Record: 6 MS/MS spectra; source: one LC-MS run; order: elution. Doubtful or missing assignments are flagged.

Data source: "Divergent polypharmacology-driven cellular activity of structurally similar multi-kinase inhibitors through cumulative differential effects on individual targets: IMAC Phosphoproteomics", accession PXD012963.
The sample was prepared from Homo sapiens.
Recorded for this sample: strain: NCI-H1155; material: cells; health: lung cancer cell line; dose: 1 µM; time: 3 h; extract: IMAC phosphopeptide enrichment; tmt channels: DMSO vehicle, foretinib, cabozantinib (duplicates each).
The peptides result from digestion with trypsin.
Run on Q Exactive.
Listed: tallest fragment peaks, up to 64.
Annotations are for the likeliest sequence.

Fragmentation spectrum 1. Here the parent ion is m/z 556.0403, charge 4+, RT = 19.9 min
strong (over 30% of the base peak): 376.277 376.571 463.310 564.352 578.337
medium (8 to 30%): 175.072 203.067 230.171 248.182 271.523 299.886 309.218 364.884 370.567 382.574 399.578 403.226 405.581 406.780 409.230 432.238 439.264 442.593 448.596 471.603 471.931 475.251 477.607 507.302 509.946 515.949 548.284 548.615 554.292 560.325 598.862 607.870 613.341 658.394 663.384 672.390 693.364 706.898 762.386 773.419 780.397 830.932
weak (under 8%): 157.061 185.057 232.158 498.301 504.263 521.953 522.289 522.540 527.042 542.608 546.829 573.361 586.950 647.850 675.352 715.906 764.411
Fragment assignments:
376.277 y1 +K[+229.1629]
463.310 y2 +S
232.158 y2(2+)
578.337 y3 +D
693.364 y4 +D
780.397 y5 +S
613.341 b6(2+)
409.230 b6(3+)
586.950 b11(3+)
560.325 y3-18
675.352 y4-18
762.386 y5-18
406.780 b3-98(2+)
564.352 b6-98(2+)
607.870 b7-98(2+)
647.850 b7-18(2+)
672.390 b8-98(2+)
715.906 b9-98(2+)
773.419 b10-98(2+)
830.932 b11-98(2+)
175.072 internal SD-28
185.057 internal SD-18
203.067 internal SD
230.171 tag ion
Peptide candidates:
- [+229.1629]-RK[+229.1629]S[+79.9663]LSDSESDDSK[+229.1629]: 0.85
- [+229.1629]-RK[+229.1629]SLS[+79.9663]DSESDDSK[+229.1629]: 0.10
PTMs: a TMT 6/10/11-plex tag on the N-terminus, a TMT 6/10/11-plex tag on K2, phosphorylation on S3 and a TMT 6/10/11-plex tag on K13
Measured neutral mass: 2220.132 Da

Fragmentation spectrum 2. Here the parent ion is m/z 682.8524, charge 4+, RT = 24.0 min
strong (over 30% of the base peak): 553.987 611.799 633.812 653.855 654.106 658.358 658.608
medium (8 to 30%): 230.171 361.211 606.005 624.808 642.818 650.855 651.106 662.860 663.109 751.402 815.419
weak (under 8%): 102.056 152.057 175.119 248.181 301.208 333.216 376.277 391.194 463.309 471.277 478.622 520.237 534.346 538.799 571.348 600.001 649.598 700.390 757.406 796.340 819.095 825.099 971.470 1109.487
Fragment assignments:
376.277 y1 +K[+229.1629]
463.309 y2 +S
534.346 y3 +A
538.799 y8(2+)
478.622 y9(3+) +K[+229.1629]
553.987 y11(3+) +PE
361.211 b1 +[+229.1629]-M
571.348 b3 +PI
700.390 b4 +E
815.419 b5 +D
971.470 b7-98
333.216 a1
658.358 p-98(4+)
102.056 immonium E
230.171 tag ion
658.608 p-98(4+) 13C
Peptide candidates:
- [+229.1629]-MPIEDSS[+79.9663]PEK[+229.1629]GREEAASK[+229.1629]: 0.80
- [+229.1629]-MPIEDS[+79.9663]SPEK[+229.1629]GREEAASK[+229.1629]: 0.20
Measured neutral mass: 2727.380 Da

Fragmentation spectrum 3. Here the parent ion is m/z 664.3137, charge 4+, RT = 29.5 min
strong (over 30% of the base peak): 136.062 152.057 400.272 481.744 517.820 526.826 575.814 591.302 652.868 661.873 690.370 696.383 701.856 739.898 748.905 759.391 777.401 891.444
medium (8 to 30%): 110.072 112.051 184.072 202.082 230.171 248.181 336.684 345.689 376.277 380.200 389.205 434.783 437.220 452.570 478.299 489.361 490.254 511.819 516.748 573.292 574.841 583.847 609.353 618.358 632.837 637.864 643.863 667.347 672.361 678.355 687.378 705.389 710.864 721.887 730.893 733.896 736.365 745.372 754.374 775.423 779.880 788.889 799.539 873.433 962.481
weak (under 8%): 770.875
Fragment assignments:
376.277 y1 +K[+229.1629]
489.361 y2 +I
799.539 y5 +PGR
400.272 y5(2+)
575.814 y8(2+) +PSS[+79.9663]
632.837 y9(2+) +N
490.254 b2 +[+229.1629]-ME
591.302 b3 +T
690.370 b4 +V
777.401 b5 +S
891.444 b6 +N
962.481 b7 +A
434.783 y6-98(2+)
478.299 y7-98(2+)
526.826 y8-98(2+)
583.847 y9-98(2+)
667.347 y10-98(2+)
710.864 y11-98(2+)
754.374 y12-98(2+)
573.292 b3-18
672.361 b4-18
759.391 b5-18
873.433 b6-18
184.072 internal SN-18
202.082 internal SN
230.171 tag ion
Peptide candidates:
- [+229.1629]-METVSNASSSS[+79.9663]NPSS[+79.9663]PGRIK[+229.1629]: 0.85
- [+229.1629]-METVSNASSS[+79.9663]SNPSS[+79.9663]PGRIK[+229.1629]: 0.10
PTMs: a TMT 6/10/11-plex tag on the N-terminus, phosphorylation on S11, phosphorylation on S15 and a TMT 6/10/11-plex tag on K20
Measured neutral mass: 2653.226 Da

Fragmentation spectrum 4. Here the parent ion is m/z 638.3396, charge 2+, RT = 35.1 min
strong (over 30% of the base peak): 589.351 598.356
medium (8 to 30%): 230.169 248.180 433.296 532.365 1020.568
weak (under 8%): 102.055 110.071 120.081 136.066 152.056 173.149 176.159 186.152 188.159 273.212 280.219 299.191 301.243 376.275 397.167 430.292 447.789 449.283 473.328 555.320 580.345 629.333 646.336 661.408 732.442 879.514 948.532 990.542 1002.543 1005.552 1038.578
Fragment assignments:
376.275 y1 +K[+229.1629]
433.296 y2 +G
532.365 y3 +V
661.408 y4 +E
732.442 y5 +A
879.514 y6 +F
397.167 b1 +[+229.1629]-S[+79.9663]
646.336 b4-98
589.351 p-98(2+)
629.333 p-18(2+)
102.055 immonium E
120.081 immonium F
230.169 tag ion
Peptide candidates:
- [+229.1629]-S[+79.9663]FAEVGK[+229.1629]: 0.99
PTMs: a TMT 6/10/11-plex tag on the N-terminus, phosphorylation on S1 and a TMT 6/10/11-plex tag on K7
Measured neutral mass: 1274.665 Da

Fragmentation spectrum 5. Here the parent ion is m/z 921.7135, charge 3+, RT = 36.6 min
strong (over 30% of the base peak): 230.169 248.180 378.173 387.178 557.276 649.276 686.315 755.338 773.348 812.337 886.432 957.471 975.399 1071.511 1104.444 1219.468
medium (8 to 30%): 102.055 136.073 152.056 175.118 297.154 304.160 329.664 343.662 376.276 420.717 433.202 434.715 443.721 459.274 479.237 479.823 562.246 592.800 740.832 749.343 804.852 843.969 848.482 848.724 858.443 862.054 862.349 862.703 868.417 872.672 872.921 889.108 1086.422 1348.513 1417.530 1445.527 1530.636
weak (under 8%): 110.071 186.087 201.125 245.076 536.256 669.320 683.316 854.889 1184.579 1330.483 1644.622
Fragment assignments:
175.118 y1 +R
304.160 y2 +E
433.202 y3 +E
562.246 y4 +E
649.276 y5 +S
812.337 y6 +Y
975.399 y7 +Y
1104.444 y8 +E
1219.468 y9 +D
1348.513 y10 +E
1417.530 y11-18
557.276 b3-64
686.315 b4-64
102.055 immonium E
136.073 immonium Y
230.169 tag ion
Peptide candidates:
- [+229.1629]-EM[+15.9949]DES[+79.9663]LANLSEDEYYSEEER: 0.90
- [+229.1629]-EM[+15.9949]DESLANLS[+79.9663]EDEYYSEEER: 0.05
PTMs: a TMT 6/10/11-plex tag on the N-terminus, oxidation on M2 and phosphorylation on S5
Measured neutral mass: 2762.119 Da

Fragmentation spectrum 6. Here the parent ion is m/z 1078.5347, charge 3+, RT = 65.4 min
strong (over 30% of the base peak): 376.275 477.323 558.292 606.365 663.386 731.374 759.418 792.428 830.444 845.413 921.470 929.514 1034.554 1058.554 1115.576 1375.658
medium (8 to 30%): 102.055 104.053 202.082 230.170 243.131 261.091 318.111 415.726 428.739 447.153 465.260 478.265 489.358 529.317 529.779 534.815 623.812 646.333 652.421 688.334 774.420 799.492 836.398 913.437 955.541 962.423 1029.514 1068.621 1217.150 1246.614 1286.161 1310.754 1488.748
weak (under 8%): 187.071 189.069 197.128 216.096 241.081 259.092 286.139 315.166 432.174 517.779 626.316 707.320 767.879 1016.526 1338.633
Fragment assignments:
376.275 y1 +K[+229.1629]
489.358 y2 +I
652.421 y3 +Y
799.492 y4 +F
962.423 y13(2+)
646.333 b4
759.418 b5 +I
955.541 b7 +PV
1068.621 b8 +I
1310.754 b10 +LE
913.437 y13-98(2+)
315.166 internal SNI
102.055 immonium E
230.170 tag ion
Peptide candidates:
- [+229.1629]-NTSNIPVILEPETEES[+79.9663]ENEFYIK[+229.1629]: 0.75
- [+229.1629]-NTSNIPVILEPET[+79.9663]EESENEFYIK[+229.1629]: 0.15
Measured neutral mass: 3232.582 Da